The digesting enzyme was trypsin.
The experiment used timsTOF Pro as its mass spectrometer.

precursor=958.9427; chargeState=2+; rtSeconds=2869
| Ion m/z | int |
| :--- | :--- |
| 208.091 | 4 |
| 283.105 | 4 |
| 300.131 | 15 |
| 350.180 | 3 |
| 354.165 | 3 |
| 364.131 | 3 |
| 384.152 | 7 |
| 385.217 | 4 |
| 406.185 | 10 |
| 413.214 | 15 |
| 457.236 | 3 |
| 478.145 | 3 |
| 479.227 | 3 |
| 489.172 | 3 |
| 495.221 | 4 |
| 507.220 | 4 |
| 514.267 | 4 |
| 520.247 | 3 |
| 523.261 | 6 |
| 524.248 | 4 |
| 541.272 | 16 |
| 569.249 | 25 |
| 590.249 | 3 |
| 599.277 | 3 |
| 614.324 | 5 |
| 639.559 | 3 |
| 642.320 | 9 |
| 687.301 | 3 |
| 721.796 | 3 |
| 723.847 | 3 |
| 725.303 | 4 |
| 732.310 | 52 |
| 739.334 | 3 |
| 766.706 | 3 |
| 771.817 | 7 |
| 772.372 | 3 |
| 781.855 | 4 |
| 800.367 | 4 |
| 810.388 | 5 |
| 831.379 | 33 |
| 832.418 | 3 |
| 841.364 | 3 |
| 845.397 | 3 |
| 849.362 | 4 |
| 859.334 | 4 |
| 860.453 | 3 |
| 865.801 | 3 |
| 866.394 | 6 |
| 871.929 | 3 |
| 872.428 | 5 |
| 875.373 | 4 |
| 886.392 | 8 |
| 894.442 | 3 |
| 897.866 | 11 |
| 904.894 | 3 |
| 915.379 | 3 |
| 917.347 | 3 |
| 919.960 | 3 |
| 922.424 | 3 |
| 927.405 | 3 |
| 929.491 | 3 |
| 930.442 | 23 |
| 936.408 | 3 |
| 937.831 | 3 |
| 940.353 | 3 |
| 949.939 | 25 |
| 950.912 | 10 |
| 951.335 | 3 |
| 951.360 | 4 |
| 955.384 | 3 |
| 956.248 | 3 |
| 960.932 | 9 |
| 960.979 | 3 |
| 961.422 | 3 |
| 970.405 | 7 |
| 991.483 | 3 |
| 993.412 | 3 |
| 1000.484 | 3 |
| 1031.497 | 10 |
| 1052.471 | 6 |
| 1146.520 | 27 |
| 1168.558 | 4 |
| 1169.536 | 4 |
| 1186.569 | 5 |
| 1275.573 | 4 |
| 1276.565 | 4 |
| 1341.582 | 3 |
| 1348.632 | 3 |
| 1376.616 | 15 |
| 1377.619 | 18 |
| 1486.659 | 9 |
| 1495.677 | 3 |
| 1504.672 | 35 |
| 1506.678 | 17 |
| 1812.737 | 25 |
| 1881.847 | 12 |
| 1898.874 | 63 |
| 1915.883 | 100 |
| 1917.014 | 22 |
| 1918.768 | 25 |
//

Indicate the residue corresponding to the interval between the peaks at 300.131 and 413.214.
Observed difference: 113.083. Matching residue: leucine or isoleucine (L/I). Residue mass: 113.084.

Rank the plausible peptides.
* GQNLQTEDTAVYYC[+57.0215]VR	0.95

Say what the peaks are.
930.442 (y7+) | 1031.497 (y8+) | 1146.520 (y9+) | 1275.573 (y10+) | 1376.616 (y11+) | 1504.672 (y12+) | 866.394 (y14++) | 300.131 (b3+) | 413.214 (b4+) | 541.272 (b5+) | 642.320 (b6+) | 886.392 (b8+) | 1486.659 (y12-H2O+) | 800.367 (y13-H2O++) | 283.105 (b3-NH3+) | 523.261 (b5-H2O+) | 524.248 (b5-NH3+) | 970.405 (b9-NH3+) | 385.217 (a4+) | 614.324 (a6+) | 949.939 (precursor-H2O++) | 1377.619 (y11+ iso1)

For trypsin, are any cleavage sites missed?
Count: 0.

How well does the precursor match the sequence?
The calculated m/z is 958.9440, so the error is -1.3 ppm.

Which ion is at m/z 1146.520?
The signal at m/z 1146.520 is annotated y9+: the last 9 residues (DTAVYYCVR), charge 1+.

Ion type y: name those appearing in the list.
y7, y8, y9, y10, y11, y12 and y14.